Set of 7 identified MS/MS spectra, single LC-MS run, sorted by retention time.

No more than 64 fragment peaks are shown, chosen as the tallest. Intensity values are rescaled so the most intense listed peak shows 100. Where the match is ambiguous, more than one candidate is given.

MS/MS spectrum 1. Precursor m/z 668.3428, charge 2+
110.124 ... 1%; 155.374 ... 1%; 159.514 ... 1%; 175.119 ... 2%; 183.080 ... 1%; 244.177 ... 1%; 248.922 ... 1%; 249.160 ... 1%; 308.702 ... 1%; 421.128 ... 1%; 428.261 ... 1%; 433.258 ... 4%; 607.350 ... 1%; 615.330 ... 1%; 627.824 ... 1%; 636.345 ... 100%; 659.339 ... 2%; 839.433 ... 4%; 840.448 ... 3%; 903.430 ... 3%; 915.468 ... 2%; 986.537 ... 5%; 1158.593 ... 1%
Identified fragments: 175.119 [y1 +R], 903.430 [y8], 433.258 [b3 +LYR], 915.468 [b8], 428.261 [y4-CH4SO], 839.433 [y8-CH4SO], 249.160 [a2], 636.345 [prec-CH4SO²⁺], 659.339 [prec-H2O²⁺]
First choice: LYRPANEAVM[Oxidation]R
ID confidence: 90%
Molecular formula: C57H94N18O17S | Calculated mass: 1334.6765 Da | Error: -4.1 ppm | Backbone bonds with an ion: 3 of 10 | Taxon: Eubacterium maltosivorans | Residues the ladder does not order: L1-R3, P4-A8, V9-M10

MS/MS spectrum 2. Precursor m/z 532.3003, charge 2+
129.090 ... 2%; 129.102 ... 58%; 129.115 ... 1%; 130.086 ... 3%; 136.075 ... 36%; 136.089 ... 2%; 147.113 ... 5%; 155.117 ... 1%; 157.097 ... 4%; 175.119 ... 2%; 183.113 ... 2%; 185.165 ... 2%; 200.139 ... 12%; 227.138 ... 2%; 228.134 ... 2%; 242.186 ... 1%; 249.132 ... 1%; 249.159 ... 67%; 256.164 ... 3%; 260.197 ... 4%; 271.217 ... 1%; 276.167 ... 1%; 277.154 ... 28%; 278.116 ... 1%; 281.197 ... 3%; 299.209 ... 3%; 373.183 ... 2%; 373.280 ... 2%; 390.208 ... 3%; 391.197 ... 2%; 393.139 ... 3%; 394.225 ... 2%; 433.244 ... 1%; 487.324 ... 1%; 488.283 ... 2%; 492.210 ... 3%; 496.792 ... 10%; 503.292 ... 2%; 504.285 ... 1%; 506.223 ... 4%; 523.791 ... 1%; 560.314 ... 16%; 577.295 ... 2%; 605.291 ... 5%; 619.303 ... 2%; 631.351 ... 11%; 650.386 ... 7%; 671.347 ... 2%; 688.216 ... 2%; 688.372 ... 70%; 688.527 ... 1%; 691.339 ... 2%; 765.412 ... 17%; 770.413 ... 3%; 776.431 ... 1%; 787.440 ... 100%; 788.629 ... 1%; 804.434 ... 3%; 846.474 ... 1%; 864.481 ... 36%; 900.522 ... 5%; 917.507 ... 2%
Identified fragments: 175.119 [y1 +R], 276.167 [y2 +T], 390.208 [y3 +N], 503.292 [y4 +I], 560.314 [y5 +G], 631.351 [y6 +A], 688.372 [y7 +G], 787.440 [y8 +V], 394.225 [y8²⁺], 900.522 [y9 +I], 277.154 [b2 +YI], 433.244 [b4 +VG], 504.285 [b5 +A], 373.183 [y3-NH3], 671.347 [y7-NH3], 770.413 [b8-H2O], 249.159 [a2], 129.102 [VG-CO internal], 157.097 [VG internal], 228.134 [IN internal], 129.115 [imm. R], 136.075 [imm. Y]
First choice: YIVGAGINTR
ID confidence: 99%
Molecular formula: C47H78N14O14 | Calculated mass: 1062.5822 Da | Error: +3.6 ppm | Backbone bonds with an ion: 9 of 9 | Taxon: Eubacterium maltosivorans | Residues the ladder does not order: none
Another precursor seems to contribute: AKVDYNLLK (2+, m/z 532.31): 147.113 [y1], 200.139 [b2], 260.197 [y2], 299.209 [b3], 373.280 [y3], 487.324 [y4], 577.295 [b5], 650.386 [y5], 691.339 [b6], 765.412 [y6], 864.481 [y7], 917.507 [b8]

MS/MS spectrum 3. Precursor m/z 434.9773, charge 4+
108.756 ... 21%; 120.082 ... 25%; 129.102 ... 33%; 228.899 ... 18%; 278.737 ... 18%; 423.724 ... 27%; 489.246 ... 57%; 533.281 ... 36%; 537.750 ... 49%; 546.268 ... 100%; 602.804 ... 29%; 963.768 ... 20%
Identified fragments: 423.724 [y7²⁺], 489.246 [y8²⁺ +M], 546.268 [y9²⁺ +N], 602.804 [y10²⁺ +L], 533.281 [b4], 537.750 [y9-NH3²⁺], 120.082 [imm. F]
First choice: QRTFLNMSRDELAR
ID confidence: 90%
Molecular formula: C72H121N25O23S | Calculated mass: 1735.8788 Da | Error: +0.8 ppm | Backbone bonds with an ion: 4 of 13 | Residues the ladder does not order: Q1-F4, S8-R14

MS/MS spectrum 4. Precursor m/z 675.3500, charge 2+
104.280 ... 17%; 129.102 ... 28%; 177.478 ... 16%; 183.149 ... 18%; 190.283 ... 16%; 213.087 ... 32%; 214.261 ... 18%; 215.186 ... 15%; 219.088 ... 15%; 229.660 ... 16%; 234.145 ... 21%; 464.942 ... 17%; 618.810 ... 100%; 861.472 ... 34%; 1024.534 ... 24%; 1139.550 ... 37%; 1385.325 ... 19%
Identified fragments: 234.145 [y2 +SK], 861.472 [y9], 1024.534 [y10 +Y], 1139.550 [y11 +D], 618.810 [y12²⁺ +P], 129.102 [y1-H2O], 183.149 [a2], 213.087 [PD internal]
First choice: LPDYDAGVLTASK
ID confidence: 90%
Molecular formula: C60H96N14O21 | Calculated mass: 1348.6874 Da | Error: -1.5 ppm | Backbone bonds with an ion: 5 of 12 | Taxon: Eubacterium maltosivorans | Residues the ladder does not order: D5-A11, S12-K13

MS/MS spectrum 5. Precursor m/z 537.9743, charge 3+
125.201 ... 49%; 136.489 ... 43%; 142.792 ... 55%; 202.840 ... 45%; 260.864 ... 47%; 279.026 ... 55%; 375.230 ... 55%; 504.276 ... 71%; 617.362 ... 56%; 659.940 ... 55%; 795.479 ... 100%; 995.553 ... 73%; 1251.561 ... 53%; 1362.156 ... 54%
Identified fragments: 375.230 [y3 +SIR], 504.276 [y4 +E], 617.362 [y5 +I], 795.479 [b7], 995.553 [b9 +AE]
First choice: VIRPLTDAEIESIR
ID confidence: 90%
Molecular formula: C70H122N20O23 | Calculated mass: 1610.8992 Da | Error: +1.2 ppm | Backbone bonds with an ion: 4 of 13 | Taxon: Eubacterium maltosivorans | Residues the ladder does not order: V1-D7, A8-E9, S12-R14

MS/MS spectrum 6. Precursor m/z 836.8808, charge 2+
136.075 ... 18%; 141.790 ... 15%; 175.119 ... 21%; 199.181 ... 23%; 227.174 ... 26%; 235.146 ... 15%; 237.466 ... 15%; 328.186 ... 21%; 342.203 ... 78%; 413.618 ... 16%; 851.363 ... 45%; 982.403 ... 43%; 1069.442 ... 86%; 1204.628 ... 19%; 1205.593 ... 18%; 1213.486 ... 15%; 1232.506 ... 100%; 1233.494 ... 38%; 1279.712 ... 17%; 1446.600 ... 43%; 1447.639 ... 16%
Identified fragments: 175.119 [y1 +R], 851.363 [y7], 982.403 [y8 +M], 1069.442 [y9 +S], 1232.506 [y10 +Y], 1446.600 [y12 +DV], 227.174 [b2 +IL], 342.203 [b3 +D], 199.181 [a2], 328.186 [LDV internal], 136.075 [imm. Y]
First choice: ILDVYSMGFNNEDR
ID confidence: 90%
Molecular formula: C72H109N19O25S | Calculated mass: 1671.7563 Da | Error: -5.5 ppm | Backbone bonds with an ion: 7 of 13 | Taxon: Eubacterium maltosivorans | Residues the ladder does not order: G8-D13

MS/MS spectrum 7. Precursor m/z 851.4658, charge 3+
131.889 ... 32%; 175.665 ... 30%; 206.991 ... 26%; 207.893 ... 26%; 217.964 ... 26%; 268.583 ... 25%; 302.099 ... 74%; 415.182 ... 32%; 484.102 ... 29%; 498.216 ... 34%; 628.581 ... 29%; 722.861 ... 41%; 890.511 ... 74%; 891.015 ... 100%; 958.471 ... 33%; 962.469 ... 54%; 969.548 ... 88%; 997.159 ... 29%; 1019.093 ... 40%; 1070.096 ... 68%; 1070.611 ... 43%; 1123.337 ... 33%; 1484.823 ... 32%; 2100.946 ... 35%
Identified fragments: 1484.823 [y14], 890.511 [y17²⁺ +PVV], 969.548 [y19²⁺ +GT], 1019.093 [y20²⁺ +V], 302.099 [b3 +DGE], 415.182 [b4 +L], 498.216 [b5-H2O], 891.015 [y17²⁺ isotope]
First choice: DGELTVGTPVVENAVVKGEVLEVAK
ID confidence: 90%
Molecular formula: C112H190N28O39 | Calculated mass: 2551.3745 Da | Error: +0.4 ppm | Backbone bonds with an ion: 6 of 24 | Taxon: Eubacterium maltosivorans | Residues the ladder does not order: D1-E3, G7-T8, P9-V11, E12-K25

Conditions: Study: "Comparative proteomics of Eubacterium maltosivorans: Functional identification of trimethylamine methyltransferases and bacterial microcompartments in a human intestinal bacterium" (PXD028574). Derived from Eubacterium maltosivorans. The sample: material: cells; medium: basal medium with 2.5 g/L peptone and 2.5 g/L yeast extract; treatment: carnitine; dose: 20 mM; time: late exponential phase. Protease: trypsin. The measurements used Orbitrap Exploris 480 as the mass spectrometer and HCD for fragmentation.